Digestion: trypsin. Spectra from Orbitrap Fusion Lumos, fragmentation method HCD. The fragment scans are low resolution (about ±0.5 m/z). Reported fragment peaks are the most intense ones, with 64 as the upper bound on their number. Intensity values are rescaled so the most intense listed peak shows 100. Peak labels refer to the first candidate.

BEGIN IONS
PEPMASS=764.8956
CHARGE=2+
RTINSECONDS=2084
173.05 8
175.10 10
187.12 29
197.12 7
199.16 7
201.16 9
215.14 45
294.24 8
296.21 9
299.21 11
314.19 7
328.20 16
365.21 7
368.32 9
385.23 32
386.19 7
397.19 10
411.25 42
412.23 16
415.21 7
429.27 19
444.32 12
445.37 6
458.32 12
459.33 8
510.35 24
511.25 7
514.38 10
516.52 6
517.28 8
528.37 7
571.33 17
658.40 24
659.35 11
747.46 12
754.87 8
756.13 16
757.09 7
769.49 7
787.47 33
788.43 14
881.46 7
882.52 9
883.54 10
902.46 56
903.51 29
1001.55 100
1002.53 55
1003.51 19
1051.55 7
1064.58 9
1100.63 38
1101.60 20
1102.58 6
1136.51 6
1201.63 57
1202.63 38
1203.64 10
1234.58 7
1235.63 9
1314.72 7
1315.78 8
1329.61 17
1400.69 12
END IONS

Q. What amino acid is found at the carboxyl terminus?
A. R, arginine.

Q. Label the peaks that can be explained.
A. y1 175.10, a2 187.12, b2-H2O 197.12, b2 215.14, b3 328.20, y3-NH3 368.32, y3 385.23, y3 13C 386.19, b4-H2O 411.25, b4-H2O 13C 412.23, b4 429.27, b5-H2O 510.35, b5-H2O 13C 511.25, y4 514.38, b5 528.37, y5 571.33, y6 658.40, y6 13C 659.35, precursor-H2O++ 756.13, y7-H2O 769.49, y7 787.47, y7 13C 788.43, y8 902.46, y8 13C 903.51, y9 1001.55, y9 13C 1002.53, y10 1100.63, y10 13C 1101.60, y11 1201.63, y11 13C 1202.63, y12 1314.72

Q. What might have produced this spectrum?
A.
1. DVITVVDESGEPLR, confident, 99%

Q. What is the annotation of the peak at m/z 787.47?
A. m/z 787.47 corresponds to y7, i.e. the last 7 residues (ESGEPLR), charge 1+.

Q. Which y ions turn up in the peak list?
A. y1, y3, y4, y5, y6, y7, y8, y9, y10, y11 and y12.

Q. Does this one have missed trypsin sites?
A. It has none.

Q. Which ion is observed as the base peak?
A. The peak at m/z 1001.55 is assigned to y9, which represents the last 9 residues (VDESGEPLR), charge 1+.